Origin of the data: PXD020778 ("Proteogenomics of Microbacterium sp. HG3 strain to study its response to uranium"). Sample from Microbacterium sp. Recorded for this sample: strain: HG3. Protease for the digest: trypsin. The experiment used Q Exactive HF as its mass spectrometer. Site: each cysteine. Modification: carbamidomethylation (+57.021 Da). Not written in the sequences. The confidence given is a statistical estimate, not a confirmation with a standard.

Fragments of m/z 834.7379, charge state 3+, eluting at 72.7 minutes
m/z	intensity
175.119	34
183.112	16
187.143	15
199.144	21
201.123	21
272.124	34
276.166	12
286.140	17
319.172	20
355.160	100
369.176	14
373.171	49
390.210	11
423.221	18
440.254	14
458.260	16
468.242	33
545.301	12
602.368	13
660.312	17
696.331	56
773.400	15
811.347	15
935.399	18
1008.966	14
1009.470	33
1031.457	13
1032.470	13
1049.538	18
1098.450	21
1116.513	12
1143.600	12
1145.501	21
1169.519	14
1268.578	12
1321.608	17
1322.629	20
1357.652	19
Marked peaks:
y1 175.119
y3 319.172
y6 696.331
y7 811.347
y9 1031.457
y10 1145.501
y12 1357.652
y18²⁺ 1008.966
b3 272.124
b4 373.171
b4-H2O 355.160
b5-H2O 468.242
int(VT-H2O) 183.112
int(VT) 201.123
int(GDI) 286.140
int(PAYRGD) 660.312
y18²⁺ iso1 1009.470
Likeliest peptide: GDVTLPAYRGDIVNGYDFTEGSR - highly likely, 90%
Modified residues: none
Molecular formula: C109H164N30O38
Monoisotopic mass: 2501.1823 Da
Mass error: +3.8 ppm
Intensity explained: 62%
Bonds covered: 10 of 22
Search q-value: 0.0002
Observed mass: 2501.192 Da